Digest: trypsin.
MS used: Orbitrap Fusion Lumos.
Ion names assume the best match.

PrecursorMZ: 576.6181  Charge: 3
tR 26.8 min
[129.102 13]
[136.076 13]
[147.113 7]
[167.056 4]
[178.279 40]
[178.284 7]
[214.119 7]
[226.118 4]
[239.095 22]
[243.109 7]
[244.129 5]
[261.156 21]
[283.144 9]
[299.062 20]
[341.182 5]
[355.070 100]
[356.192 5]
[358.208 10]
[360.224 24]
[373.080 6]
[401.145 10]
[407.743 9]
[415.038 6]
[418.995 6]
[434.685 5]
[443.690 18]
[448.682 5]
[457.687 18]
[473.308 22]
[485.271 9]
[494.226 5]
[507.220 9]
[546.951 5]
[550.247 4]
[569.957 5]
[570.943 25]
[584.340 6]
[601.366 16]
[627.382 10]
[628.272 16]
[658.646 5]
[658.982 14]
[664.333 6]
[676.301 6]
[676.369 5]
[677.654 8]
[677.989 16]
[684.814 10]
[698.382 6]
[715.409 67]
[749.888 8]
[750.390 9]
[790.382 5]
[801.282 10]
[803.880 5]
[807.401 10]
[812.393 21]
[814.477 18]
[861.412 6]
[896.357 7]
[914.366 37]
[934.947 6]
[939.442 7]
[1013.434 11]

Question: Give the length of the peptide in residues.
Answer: A total of 15 residues.

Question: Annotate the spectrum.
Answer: 147.113 (y1 +K); 261.156 (y2 +N); 360.224 (y3 +V); 473.308 (y4 +L); 601.366 (y5 +Q); 715.409 (y6 +N); 358.208 (y6++); 814.477 (y7 +V); 407.743 (y7++); 676.369 (y12++); 749.888 (y13++ +M(ox)); 807.401 (y14++ +D); 801.282 (b7); 401.145 (b7++); 914.366 (b8 +L); 457.687 (b8++); 1013.434 (b9 +V); 507.220 (b9++); 628.272 (b11++ +NQ); 684.814 (b12++ +L); 129.102 (y1-H2O); 244.129 (y2-NH3); 584.340 (y5-NH3); 698.382 (y6-NH3); 896.357 (b8-H2O); 448.682 (b8-H2O++); 676.301 (b12-NH3++); 570.943 (precursor-NH3+++); 214.119 (internal VN); 243.109 (internal NQ); 356.192 (internal NQL); 750.390 (y13++ 13C)

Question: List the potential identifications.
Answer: NDM(ox)AHESLVNQLVNK
Conf.: 99%
Lower-ranked matches: none

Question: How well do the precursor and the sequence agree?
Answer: From the calculated m/z, 576.6176, an error of +0.9 ppm follows.

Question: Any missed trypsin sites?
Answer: No, none.